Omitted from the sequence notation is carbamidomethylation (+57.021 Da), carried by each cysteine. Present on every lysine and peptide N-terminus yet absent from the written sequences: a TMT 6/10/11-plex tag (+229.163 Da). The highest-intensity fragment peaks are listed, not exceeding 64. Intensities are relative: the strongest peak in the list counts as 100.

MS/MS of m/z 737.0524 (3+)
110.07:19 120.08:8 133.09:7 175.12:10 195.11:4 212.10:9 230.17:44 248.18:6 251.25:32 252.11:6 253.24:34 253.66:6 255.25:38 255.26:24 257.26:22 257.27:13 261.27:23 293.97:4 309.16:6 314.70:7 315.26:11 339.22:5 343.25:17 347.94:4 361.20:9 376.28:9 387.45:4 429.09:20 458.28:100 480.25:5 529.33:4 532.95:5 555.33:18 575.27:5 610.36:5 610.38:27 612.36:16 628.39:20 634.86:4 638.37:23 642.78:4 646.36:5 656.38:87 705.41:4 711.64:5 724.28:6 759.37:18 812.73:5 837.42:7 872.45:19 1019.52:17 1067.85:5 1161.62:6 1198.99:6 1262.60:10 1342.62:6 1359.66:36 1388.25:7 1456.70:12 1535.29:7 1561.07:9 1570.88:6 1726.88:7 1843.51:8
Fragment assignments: 110.07 (H immonium); 120.08 (F immonium); 175.12 (y1); 195.11 (int PP); 212.10 (int PN); 230.17 (intact tag); 252.11 (int NH); 309.16 (int PPN); 315.26 (a1); 343.25 (b1); 361.20 (y2); 458.28 (b2); 480.25 (y3-H2O); 555.33 (b3); 628.39 (a4); 638.37 (b4-H2O); 656.38 (b4); 759.37 (y5); 872.45 (y6); 1019.52 (y7); 1262.60 (y9); 1342.62 (y10-NH3); 1359.66 (y10); 1456.70 (y11)
Leading candidate: IDPTPPPNEFLFNHWR
Confidence in the match: 0.99
Other possibilities: none close
PTMs: only the fixed ones | Elemental formula: C102[13C]4H150N25[15N]O26 | Precursor error: +1.6 ppm | Share of listed intensity explained: 55% | Backbone bonds with an ion: 12 of 15 | From protein: Hexosyltransferase (A0A3Q2DU33) | Protein positions: 282-297 | Species: Cyprinodon variegatus | Precursor neutral mass: 2208.135 Da

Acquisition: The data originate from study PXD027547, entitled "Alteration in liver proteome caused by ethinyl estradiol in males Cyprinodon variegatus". This one is from Cyprinodon variegatus. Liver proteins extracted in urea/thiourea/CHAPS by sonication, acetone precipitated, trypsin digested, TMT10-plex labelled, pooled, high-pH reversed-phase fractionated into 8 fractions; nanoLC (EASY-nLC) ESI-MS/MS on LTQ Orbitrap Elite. Sample conditions: run type: fraction series; material: liver; sex: male; TMT mix: 5 ethinyl estradiol 100 ng/L pools and 5 solvent control (DMSO) pools; time: 7 days exposure. The protease used was trypsin. MS/MS acquired on LTQ Orbitrap Elite.